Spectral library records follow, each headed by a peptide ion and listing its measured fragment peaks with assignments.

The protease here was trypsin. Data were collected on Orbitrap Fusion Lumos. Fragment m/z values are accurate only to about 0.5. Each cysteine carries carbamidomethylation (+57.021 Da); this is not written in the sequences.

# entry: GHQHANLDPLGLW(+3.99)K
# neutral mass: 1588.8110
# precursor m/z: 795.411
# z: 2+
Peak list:
110.18 404 = immonium H, 120.22 254, 129.20 445 = y1-H2O, 130.17 264, 136.14 333, 147.17 488 = y1, 167.17 263 = a2, 171.14 297
174.08 311, 175.16 414, 183.33 243, 195.17 983 = b2, 212.21 240, 217.18 666, 268.19 220, 288.22 226
320.23 514, 323.26 658 = b3, 337.22 588 = y2, 432.28 237 = a4 or y3-H2O, 437.51 225 = b8++, 460.31 266 = b4, 471.36 290, 507.43 324 = y4
508.41 276, 531.32 320 = b5, 551.36 320, 552.39 241, 563.40 217, 571.19 536, 662.36 213, 691.45 235
717.47 1000 = y6, 718.51 896, 778.52 305, 787.14 302, 873.45 576 = b8, 874.42 614, 906.49 442, 1069.62 325
Certainty: 90%